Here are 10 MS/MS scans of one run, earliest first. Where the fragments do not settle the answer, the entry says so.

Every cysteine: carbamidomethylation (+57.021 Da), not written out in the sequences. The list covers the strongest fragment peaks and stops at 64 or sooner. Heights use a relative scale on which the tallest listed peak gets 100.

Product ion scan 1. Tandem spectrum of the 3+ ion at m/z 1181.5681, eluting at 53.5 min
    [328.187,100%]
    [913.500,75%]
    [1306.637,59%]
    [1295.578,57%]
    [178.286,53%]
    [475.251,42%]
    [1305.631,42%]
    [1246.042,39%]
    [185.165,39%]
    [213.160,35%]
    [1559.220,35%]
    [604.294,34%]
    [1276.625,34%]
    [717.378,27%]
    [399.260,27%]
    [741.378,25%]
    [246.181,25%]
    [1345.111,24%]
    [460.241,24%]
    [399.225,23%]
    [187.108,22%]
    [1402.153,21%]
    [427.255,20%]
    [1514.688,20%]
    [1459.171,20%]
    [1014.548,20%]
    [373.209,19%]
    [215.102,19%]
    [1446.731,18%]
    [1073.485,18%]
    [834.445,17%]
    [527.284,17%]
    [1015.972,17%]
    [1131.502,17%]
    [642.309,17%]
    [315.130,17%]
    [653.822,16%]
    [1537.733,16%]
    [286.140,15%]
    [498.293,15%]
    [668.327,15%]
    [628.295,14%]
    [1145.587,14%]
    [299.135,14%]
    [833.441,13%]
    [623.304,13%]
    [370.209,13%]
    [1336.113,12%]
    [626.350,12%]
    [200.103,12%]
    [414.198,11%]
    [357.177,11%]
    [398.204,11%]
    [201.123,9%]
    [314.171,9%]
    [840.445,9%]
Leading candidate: LVDVAQDLVVTEDDCGTHEGIMMTPVIEGGDVK
Estimated confidence: highly likely
Could also be: n/a
Assigned peaks:
    [328.187,100%] b3
    [913.500,75%] y9
    [1306.637,59%] ?
    [1295.578,57%] y24(2+)
    [178.286,53%] ?
    [475.251,42%] y5
    [1305.631,42%] ?
    [1246.042,39%] y23(2+)
    [185.165,39%] a2
    [213.160,35%] b2
    [1559.220,35%] ?
    [604.294,34%] y6
    [1276.625,34%] y12
    [717.378,27%] y7
    [399.260,27%] a4
    [741.378,25%] b7
    [246.181,25%] y2
    [1345.111,24%] y25(2+)
    [460.241,24%] ?
    [399.225,23%] internal VIEG
    [187.108,22%] internal VD-28
    [1402.153,21%] ?
    [427.255,20%] b4
    [1514.688,20%] y28-17(2+)
    [1459.171,20%] y27(2+)
    [1014.548,20%] y10
    [373.209,19%] ?
    [215.102,19%] internal VD
    [1446.731,18%] y14
    [1073.485,18%] y20(2+)
    [834.445,17%] ?
    [527.284,17%] ?
    [1015.972,17%] y19(2+)
    [1131.502,17%] ?
    [642.309,17%] ?
    [315.130,17%] internal AQD
    [653.822,16%] ?
    [1537.733,16%] ?
    [286.140,15%] internal DVA
    [498.293,15%] b5
    [668.327,15%] ?
    [628.295,14%] ?
    [1145.587,14%] y11
    [299.135,14%] ?
    [833.441,13%] ?
    [623.304,13%] ?
    [370.209,13%] ?
    [1336.113,12%] y25-18(2+)
    [626.350,12%] b6
    [200.103,12%] internal AQ
    [414.198,11%] internal DVAQ
    [357.177,11%] internal QDL
    [398.204,11%] ?
    [201.123,9%] internal VT
    [314.171,9%] internal VDV
    [840.445,9%] ?

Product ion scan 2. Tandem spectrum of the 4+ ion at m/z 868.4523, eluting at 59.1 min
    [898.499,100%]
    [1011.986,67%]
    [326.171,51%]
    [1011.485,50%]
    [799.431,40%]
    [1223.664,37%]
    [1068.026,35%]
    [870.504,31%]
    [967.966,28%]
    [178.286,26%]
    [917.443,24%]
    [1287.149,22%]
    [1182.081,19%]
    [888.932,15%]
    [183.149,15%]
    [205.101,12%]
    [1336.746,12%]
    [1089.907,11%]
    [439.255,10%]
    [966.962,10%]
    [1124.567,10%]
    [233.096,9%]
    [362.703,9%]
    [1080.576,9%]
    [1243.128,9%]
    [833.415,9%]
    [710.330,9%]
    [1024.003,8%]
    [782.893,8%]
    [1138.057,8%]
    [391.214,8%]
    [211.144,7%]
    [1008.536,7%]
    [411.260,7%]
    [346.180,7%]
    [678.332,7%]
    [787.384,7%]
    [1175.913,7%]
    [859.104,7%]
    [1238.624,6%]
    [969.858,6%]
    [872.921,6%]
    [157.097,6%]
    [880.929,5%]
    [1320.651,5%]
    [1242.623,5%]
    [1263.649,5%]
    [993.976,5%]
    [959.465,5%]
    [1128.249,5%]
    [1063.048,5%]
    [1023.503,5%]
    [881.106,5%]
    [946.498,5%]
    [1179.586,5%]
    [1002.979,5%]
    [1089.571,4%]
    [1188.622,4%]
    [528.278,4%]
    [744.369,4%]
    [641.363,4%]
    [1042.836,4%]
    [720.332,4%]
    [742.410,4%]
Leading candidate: RIEELTGVPIDIISTGPDRTETMILRDPFDA
Estimated confidence: almost certain
Could also be: n/a
Assigned peaks:
    [898.499,100%] b8
    [1011.986,67%] y18(2+) 13C
    [326.171,51%] internal PID
    [1011.485,50%] y18(2+)
    [799.431,40%] b7
    [1223.664,37%] b11
    [1068.026,35%] y19(2+)
    [870.504,31%] a8
    [967.966,28%] y17(2+)
    [178.286,26%] ?
    [917.443,24%] y16(2+)
    [1287.149,22%] y23(2+)
    [1182.081,19%] y21(2+)
    [888.932,15%] y15(2+)
    [183.149,15%] internal PI-28
    [205.101,12%] internal TM-28
    [1336.746,12%] b12
    [1089.907,11%] b29(3+) 13C
    [439.255,10%] internal PIDI
    [966.962,10%] ?
    [1124.567,10%] y20(2+)
    [233.096,9%] internal TM
    [362.703,9%] b6-18(2+)
    [1080.576,9%] ?
    [1243.128,9%] ?
    [833.415,9%] y7
    [710.330,9%] ?
    [1024.003,8%] ?
    [782.893,8%] y13(2+)
    [1138.057,8%] ?
    [391.214,8%] b7-18(2+)
    [211.144,7%] internal PI
    [1008.536,7%] ?
    [411.260,7%] ?
    [346.180,7%] internal TMI
    [678.332,7%] ?
    [787.384,7%] ?
    [1175.913,7%] ?
    [859.104,7%] ?
    [1238.624,6%] y22(2+)
    [969.858,6%] b26(3+)
    [872.921,6%] ?
    [157.097,6%] internal GV
    [880.929,5%] ?
    [1320.651,5%] ?
    [1242.623,5%] ?
    [1263.649,5%] ?
    [993.976,5%] ?
    [959.465,5%] ?
    [1128.249,5%] ?
    [1063.048,5%] ?
    [1023.503,5%] ?
    [881.106,5%] ?
    [946.498,5%] y8
    [1179.586,5%] ?
    [1002.979,5%] y18-17(2+)
    [1089.571,4%] b29(3+)
    [1188.622,4%] b22-18(2+)
    [528.278,4%] b4
    [744.369,4%] ?
    [641.363,4%] b5
    [1042.836,4%] ?
    [720.332,4%] y6
    [742.410,4%] b6

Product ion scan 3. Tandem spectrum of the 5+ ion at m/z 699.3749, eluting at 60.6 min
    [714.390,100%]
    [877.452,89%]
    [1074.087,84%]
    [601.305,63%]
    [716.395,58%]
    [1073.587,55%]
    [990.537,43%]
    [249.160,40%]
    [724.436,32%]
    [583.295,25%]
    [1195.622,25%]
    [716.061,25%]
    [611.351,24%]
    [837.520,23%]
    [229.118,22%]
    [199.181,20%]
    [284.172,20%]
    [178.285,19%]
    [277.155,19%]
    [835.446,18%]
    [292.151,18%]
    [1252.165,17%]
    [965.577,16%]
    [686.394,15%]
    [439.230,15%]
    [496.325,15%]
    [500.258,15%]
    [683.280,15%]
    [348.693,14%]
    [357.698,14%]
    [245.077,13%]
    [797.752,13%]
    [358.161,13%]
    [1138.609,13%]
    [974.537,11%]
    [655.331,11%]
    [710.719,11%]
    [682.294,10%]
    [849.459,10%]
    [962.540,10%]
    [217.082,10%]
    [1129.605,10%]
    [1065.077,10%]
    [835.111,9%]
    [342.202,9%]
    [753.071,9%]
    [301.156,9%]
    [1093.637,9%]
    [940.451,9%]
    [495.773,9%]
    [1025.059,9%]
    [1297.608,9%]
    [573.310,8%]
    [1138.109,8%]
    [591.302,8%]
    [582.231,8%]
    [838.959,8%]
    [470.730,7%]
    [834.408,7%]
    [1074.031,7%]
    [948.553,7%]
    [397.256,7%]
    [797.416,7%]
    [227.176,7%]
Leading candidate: RGTGQTLYILDEPTTGLHFADIQQLLDVLHK
Estimated confidence: almost certain
Could also be: n/a
Assigned peaks:
    [714.390,100%] b7
    [877.452,89%] b8
    [1074.087,84%] y19(2+) 13C
    [601.305,63%] b6
    [716.395,58%] y19(3+) 13C
    [1073.587,55%] y19(2+)
    [990.537,43%] b9
    [249.160,40%] internal LY-28
    [724.436,32%] y6
    [583.295,25%] b6-18
    [1195.622,25%] y21(2+)
    [716.061,25%] y19(3+)
    [611.351,24%] y5
    [837.520,23%] y7
    [229.118,22%] internal LD
    [199.181,20%] internal IL-28
    [284.172,20%] y2
    [178.285,19%] ?
    [277.155,19%] internal LY
    [835.446,18%] y22(3+) 13C
    [292.151,18%] b6-18(2+)
    [1252.165,17%] y22(2+)
    [965.577,16%] y8
    [686.394,15%] a7
    [439.230,15%] b8(2+)
    [496.325,15%] y4
    [500.258,15%] b5
    [683.280,15%] ?
    [348.693,14%] b7-18(2+)
    [357.698,14%] b7(2+)
    [245.077,13%] internal DE
    [797.752,13%] y21(3+) 13C
    [358.161,13%] internal LDE
    [1138.609,13%] y20(2+) 13C
    [974.537,11%] y17(2+)
    [655.331,11%] ?
    [710.719,11%] ?
    [682.294,10%] ?
    [849.459,10%] a8
    [962.540,10%] a9
    [217.082,10%] internal DE-28
    [1129.605,10%] y20-17(2+)
    [1065.077,10%] y19-17(2+)
    [835.111,9%] y22(3+)
    [342.202,9%] internal ILD
    [753.071,9%] ?
    [301.156,9%] b6(2+)
    [1093.637,9%] y9
    [940.451,9%] ?
    [495.773,9%] b9(2+)
    [1025.059,9%] y18(2+)
    [1297.608,9%] ?
    [573.310,8%] a6
    [1138.109,8%] y20(2+)
    [591.302,8%] ?
    [582.231,8%] ?
    [838.959,8%] y14(2+)
    [470.730,7%] ?
    [834.408,7%] ?
    [1074.031,7%] ?
    [948.553,7%] y8-17
    [397.256,7%] y3
    [797.416,7%] y21(3+)
    [227.176,7%] internal IL

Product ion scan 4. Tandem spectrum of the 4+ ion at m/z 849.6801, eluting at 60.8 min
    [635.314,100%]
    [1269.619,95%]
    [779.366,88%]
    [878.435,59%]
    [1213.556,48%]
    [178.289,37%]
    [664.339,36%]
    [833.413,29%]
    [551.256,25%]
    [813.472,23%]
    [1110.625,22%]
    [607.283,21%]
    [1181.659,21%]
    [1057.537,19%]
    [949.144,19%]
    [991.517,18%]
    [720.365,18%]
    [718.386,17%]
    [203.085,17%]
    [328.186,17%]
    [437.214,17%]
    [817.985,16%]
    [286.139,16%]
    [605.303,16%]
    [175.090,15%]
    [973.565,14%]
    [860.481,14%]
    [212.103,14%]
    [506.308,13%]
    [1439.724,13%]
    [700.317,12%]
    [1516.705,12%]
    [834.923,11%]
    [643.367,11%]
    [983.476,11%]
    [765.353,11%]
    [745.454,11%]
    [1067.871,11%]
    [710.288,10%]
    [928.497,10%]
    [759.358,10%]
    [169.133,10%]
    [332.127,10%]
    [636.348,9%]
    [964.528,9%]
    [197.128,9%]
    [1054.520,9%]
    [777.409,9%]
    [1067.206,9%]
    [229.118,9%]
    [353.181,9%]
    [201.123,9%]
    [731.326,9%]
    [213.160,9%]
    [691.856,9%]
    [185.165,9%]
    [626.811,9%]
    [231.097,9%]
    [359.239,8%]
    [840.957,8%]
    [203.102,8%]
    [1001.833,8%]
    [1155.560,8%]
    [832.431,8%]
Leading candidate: MAEQSLEAGHYSLVVLDLGLPDEDGLHFLAR
Estimated confidence: highly likely
Could also be: n/a
Assigned peaks:
    [635.314,100%] y11(2+)
    [1269.619,95%] y11
    [779.366,88%] ?
    [878.435,59%] ?
    [1213.556,48%] ?
    [178.289,37%] ?
    [664.339,36%] ?
    [833.413,29%] ?
    [551.256,25%] ?
    [813.472,23%] y7
    [1110.625,22%] ?
    [607.283,21%] ?
    [1181.659,21%] ?
    [1057.537,19%] y9
    [949.144,19%] ?
    [991.517,18%] ?
    [720.365,18%] y13(2+)
    [718.386,17%] ?
    [203.085,17%] b2
    [328.186,17%] internal VLD
    [437.214,17%] ?
    [817.985,16%] ?
    [286.139,16%] internal DLG
    [605.303,16%] ?
    [175.090,15%] a2
    [973.565,14%] ?
    [860.481,14%] ?
    [212.103,14%] ?
    [506.308,13%] y4
    [1439.724,13%] y13
    [700.317,12%] b13-18(2+)
    [1516.705,12%] b14
    [834.923,11%] ?
    [643.367,11%] y5
    [983.476,11%] ?
    [765.353,11%] ?
    [745.454,11%] ?
    [1067.871,11%] ?
    [710.288,10%] ?
    [928.497,10%] y8
    [759.358,10%] ?
    [169.133,10%] ?
    [332.127,10%] b3
    [636.348,9%] ?
    [964.528,9%] ?
    [197.128,9%] ?
    [1054.520,9%] ?
    [777.409,9%] ?
    [1067.206,9%] ?
    [229.118,9%] ?
    [353.181,9%] y9(3+)
    [201.123,9%] ?
    [731.326,9%] ?
    [213.160,9%] ?
    [691.856,9%] y12(2+)
    [185.165,9%] ?
    [626.811,9%] ?
    [231.097,9%] ?
    [359.239,8%] y3
    [840.957,8%] ?
    [203.102,8%] ?
    [1001.833,8%] ?
    [1155.560,8%] ?
    [832.431,8%] ?

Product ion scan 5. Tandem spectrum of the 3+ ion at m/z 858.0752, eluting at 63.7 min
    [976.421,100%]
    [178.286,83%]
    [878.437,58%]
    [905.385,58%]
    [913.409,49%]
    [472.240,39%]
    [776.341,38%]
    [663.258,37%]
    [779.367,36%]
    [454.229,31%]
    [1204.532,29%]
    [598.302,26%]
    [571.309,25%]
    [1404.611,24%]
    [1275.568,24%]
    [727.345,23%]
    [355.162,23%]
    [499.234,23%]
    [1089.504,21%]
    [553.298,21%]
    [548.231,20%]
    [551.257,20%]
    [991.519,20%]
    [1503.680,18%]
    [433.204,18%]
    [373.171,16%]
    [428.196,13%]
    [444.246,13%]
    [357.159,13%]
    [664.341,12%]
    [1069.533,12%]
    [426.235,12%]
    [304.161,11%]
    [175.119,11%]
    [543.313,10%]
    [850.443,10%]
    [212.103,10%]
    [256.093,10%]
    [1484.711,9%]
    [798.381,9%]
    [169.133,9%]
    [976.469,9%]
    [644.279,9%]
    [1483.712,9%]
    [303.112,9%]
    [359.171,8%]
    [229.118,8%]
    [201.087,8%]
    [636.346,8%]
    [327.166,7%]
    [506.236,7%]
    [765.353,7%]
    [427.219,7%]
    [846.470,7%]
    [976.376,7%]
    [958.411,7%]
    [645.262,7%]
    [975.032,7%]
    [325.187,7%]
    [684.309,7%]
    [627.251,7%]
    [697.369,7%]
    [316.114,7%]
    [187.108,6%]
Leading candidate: EGSVVVPVCAAVEADIAELDDEER
Estimated confidence: almost certain
Could also be: n/a
Assigned peaks:
    [976.421,100%] y8
    [178.286,83%] ?
    [878.437,58%] ?
    [905.385,58%] y7
    [913.409,49%] ?
    [472.240,39%] b5
    [776.341,38%] y6
    [663.258,37%] y5
    [779.367,36%] ?
    [454.229,31%] b5-18
    [1204.532,29%] y10
    [598.302,26%] internal PVCAAV
    [571.309,25%] b6
    [1404.611,24%] y12
    [1275.568,24%] y11
    [727.345,23%] ?
    [355.162,23%] b4-18
    [499.234,23%] internal PVCAA
    [1089.504,21%] y9
    [553.298,21%] b6-18
    [548.231,20%] y4
    [551.257,20%] ?
    [991.519,20%] ?
    [1503.680,18%] y13
    [433.204,18%] y3
    [373.171,16%] b4
    [428.196,13%] internal PVCA
    [444.246,13%] a5
    [357.159,13%] internal PVC
    [664.341,12%] ?
    [1069.533,12%] b11
    [426.235,12%] ?
    [304.161,11%] y2
    [175.119,11%] y1
    [543.313,10%] a6
    [850.443,10%] ?
    [212.103,10%] ?
    [256.093,10%] b3-18
    [1484.711,9%] b15 13C
    [798.381,9%] ?
    [169.133,9%] ?
    [976.469,9%] ?
    [644.279,9%] ?
    [1483.712,9%] b15
    [303.112,9%] internal CAA
    [359.171,8%] ?
    [229.118,8%] internal VE
    [201.087,8%] internal EA
    [636.346,8%] ?
    [327.166,7%] ?
    [506.236,7%] ?
    [765.353,7%] ?
    [427.219,7%] ?
    [846.470,7%] ?
    [976.376,7%] ?
    [958.411,7%] y8-18
    [645.262,7%] ?
    [975.032,7%] ?
    [325.187,7%] ?
    [684.309,7%] ?
    [627.251,7%] ?
    [697.369,7%] ?
    [316.114,7%] internal EAD
    [187.108,6%] internal SV

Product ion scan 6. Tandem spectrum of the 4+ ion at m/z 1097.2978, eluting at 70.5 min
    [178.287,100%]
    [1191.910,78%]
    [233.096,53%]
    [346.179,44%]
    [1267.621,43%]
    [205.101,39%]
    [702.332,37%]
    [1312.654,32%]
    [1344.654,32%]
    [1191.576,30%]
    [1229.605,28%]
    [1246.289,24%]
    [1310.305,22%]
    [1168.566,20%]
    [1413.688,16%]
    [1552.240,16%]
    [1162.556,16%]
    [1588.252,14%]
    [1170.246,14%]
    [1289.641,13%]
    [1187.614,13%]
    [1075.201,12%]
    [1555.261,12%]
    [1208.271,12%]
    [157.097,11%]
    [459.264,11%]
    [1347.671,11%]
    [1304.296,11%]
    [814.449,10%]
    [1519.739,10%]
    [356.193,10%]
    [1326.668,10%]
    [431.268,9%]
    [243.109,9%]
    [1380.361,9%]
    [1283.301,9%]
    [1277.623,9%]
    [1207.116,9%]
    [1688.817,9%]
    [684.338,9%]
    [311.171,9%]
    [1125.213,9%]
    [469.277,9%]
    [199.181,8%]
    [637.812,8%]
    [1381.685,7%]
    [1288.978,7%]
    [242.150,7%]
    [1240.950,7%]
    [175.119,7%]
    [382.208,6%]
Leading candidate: TMLLQNIAQSIAYNHPDCVLM[Oxidation]VLLIDERPEEVTEMQR
Estimated confidence: highly likely
Could also be: n/a
Assigned peaks:
    [178.287,100%] ?
    [1191.910,78%] y30(3+) 13C
    [233.096,53%] b2
    [346.179,44%] b3
    [1267.621,43%] ?
    [205.101,39%] a2
    [702.332,37%] y11(2+)
    [1312.654,32%] b23-18(2+)
    [1344.654,32%] y22(2+)
    [1191.576,30%] y30(3+)
    [1229.605,28%] y20-18(2+)
    [1246.289,24%] ?
    [1310.305,22%] ?
    [1168.566,20%] ?
    [1413.688,16%] ?
    [1552.240,16%] ?
    [1162.556,16%] ?
    [1588.252,14%] ?
    [1170.246,14%] ?
    [1289.641,13%] ?
    [1187.614,13%] ?
    [1075.201,12%] ?
    [1555.261,12%] ?
    [1208.271,12%] ?
    [157.097,11%] ?
    [459.264,11%] b4
    [1347.671,11%] y34(3+)
    [1304.296,11%] ?
    [814.449,10%] b7
    [1519.739,10%] ?
    [356.193,10%] internal LQN
    [1326.668,10%] ?
    [431.268,9%] a4
    [243.109,9%] ?
    [1380.361,9%] ?
    [1283.301,9%] ?
    [1277.623,9%] ?
    [1207.116,9%] ?
    [1688.817,9%] ?
    [684.338,9%] b6-17
    [311.171,9%] ?
    [1125.213,9%] y28(3+)
    [469.277,9%] internal LLQN
    [199.181,8%] ?
    [637.812,8%] y10(2+)
    [1381.685,7%] ?
    [1288.978,7%] ?
    [242.150,7%] ?
    [1240.950,7%] ?
    [175.119,7%] y1
    [382.208,6%] ?

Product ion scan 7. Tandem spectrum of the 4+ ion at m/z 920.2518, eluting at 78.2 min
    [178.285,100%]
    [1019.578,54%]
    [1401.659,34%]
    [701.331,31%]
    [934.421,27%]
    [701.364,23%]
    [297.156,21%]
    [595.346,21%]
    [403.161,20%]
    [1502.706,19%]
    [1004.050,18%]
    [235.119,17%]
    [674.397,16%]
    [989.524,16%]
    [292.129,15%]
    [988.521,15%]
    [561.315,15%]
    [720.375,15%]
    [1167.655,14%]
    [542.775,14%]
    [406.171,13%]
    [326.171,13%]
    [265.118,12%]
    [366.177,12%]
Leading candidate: QYNISLPAQSLETLIPHVQVIANEPDLVSFLTK
Estimated confidence: about even
Could also be: n/a
Assigned peaks:
    [178.285,100%] ?
    [1019.578,54%] y9
    [1401.659,34%] ?
    [701.331,31%] ?
    [934.421,27%] ?
    [701.364,23%] b6-18
    [297.156,21%] internal PAQ
    [595.346,21%] y5
    [403.161,20%] ?
    [1502.706,19%] ?
    [1004.050,18%] y18(2+)
    [235.119,17%] ?
    [674.397,16%] internal PHVQVI
    [989.524,16%] ?
    [292.129,15%] b2
    [988.521,15%] ?
    [561.315,15%] internal PHVQV
    [720.375,15%] ?
    [1167.655,14%] y21(2+)
    [542.775,14%] ?
    [406.171,13%] b3
    [326.171,13%] internal PDL
    [265.118,12%] ?
    [366.177,12%] ?

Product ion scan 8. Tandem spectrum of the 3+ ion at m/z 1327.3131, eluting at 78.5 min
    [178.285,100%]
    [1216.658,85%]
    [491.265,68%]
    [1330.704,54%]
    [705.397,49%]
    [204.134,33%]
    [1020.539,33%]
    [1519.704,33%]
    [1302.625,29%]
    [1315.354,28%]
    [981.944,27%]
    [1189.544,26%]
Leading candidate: RFSLNCPEANLSEWEQVIFEEANPVSEVTIGMVGK
Estimated confidence: about even
Could also be: n/a
Assigned peaks:
    [178.285,100%] ?
    [1216.658,85%] y12
    [491.265,68%] y5
    [1330.704,54%] y13
    [705.397,49%] y7
    [204.134,33%] y2
    [1020.539,33%] y10
    [1519.704,33%] ?
    [1302.625,29%] b11
    [1315.354,28%] ?
    [981.944,27%] ?
    [1189.544,26%] b10

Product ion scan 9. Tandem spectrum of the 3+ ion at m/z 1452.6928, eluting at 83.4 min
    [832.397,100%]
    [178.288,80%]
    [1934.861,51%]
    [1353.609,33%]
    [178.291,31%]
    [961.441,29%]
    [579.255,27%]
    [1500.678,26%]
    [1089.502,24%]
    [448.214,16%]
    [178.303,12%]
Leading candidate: QTSVFAPNVLILDQNMTPSAFFPSSYFTYQEPGVMSADR
Estimated confidence: about even
Could also be: n/a
Assigned peaks:
    [832.397,100%] y8
    [178.288,80%] ?
    [1934.861,51%] y17
    [1353.609,33%] y12
    [178.291,31%] ?
    [961.441,29%] y9
    [579.255,27%] y5
    [1500.678,26%] y13
    [1089.502,24%] y10
    [448.214,16%] y4
    [178.303,12%] ?

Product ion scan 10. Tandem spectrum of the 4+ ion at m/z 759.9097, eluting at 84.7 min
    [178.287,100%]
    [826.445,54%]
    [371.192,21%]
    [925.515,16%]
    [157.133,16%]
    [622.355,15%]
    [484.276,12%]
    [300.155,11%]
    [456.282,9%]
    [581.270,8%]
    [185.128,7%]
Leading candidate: ALDAIIASVTESLKEGDDVALVGFGTFAVK
Estimated confidence: about even
Could also be: n/a
Assigned peaks:
    [178.287,100%] ?
    [826.445,54%] y8
    [371.192,21%] b4
    [925.515,16%] y9
    [157.133,16%] a2
    [622.355,15%] y6
    [484.276,12%] b5
    [300.155,11%] b3
    [456.282,9%] a5
    [581.270,8%] ?
    [185.128,7%] b2

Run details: Taxon: Escherichia coli. Anti-FLAG pulldown with TEV elution; sulfo-SDA crosslinking (50-1000 µM) with UV stimulation at 365 nm; LysC/trypsin digestion; Superdex peptide SEC fractionation; nanoLC on 50 cm EASY-Spray C18; Orbitrap Fusion Lumos DDA with HCD; xiSEARCH. Sample conditions: run type: fraction series; strain: K12; material: affinity pull-down eluate from cell lysate; genotype: SPA-tagged nusG; treatment: anti-FLAG pull-down, bait NusG; extract: sulfo-SDA crosslinked tryptic peptides, peptide size exclusion fraction; fraction: SEC fraction 05. Digestion enzyme: trypsin. Tandem mass spectra were obtained on Orbitrap Fusion Lumos.